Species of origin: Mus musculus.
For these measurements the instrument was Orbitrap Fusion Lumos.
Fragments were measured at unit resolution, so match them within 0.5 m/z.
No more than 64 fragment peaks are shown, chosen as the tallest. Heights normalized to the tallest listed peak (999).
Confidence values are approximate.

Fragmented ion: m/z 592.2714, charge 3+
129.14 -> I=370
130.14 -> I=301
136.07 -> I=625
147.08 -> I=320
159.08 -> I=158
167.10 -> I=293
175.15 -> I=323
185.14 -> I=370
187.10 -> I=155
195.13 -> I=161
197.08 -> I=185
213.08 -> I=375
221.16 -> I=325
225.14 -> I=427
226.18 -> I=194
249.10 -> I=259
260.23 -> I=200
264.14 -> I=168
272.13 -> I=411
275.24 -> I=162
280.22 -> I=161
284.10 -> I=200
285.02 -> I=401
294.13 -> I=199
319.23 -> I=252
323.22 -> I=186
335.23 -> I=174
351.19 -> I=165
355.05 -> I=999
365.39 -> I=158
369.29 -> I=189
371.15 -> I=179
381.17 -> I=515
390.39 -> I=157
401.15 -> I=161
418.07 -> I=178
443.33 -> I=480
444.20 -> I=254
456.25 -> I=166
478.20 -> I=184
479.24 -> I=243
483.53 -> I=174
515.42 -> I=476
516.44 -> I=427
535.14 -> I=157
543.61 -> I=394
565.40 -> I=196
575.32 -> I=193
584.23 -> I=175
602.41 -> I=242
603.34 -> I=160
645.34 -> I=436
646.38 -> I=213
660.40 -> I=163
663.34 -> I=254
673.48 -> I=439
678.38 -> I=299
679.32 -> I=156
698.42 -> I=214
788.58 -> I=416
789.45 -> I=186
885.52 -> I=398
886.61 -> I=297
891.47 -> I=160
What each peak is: 147.08 y1 +K | 319.23 y3 +TA | 515.42 y5 +PV | 602.41 y6 +S | 673.48 y7 +A | 788.58 y8 +D | 885.52 y9 +P | 443.33 y9++ | 225.14 b2 +SH | 479.24 b4 +SS(ph) | 663.34 b6 +PS | 129.14 y1-H2O | 381.17 b4-H3PO4 | 478.20 b5-H3PO4 | 565.40 b6-H3PO4 | 678.38 b7-H3PO4 | 197.08 a2 | 284.10 a3 | 789.45 y8 M+1
Suggested sequence: SHSS(ph)PSLNPDASPVTAK
Match confidence: toss-up
Other contenders: SHS(ph)SPSLNPDASPVTAK, long shot
Species: Mus musculus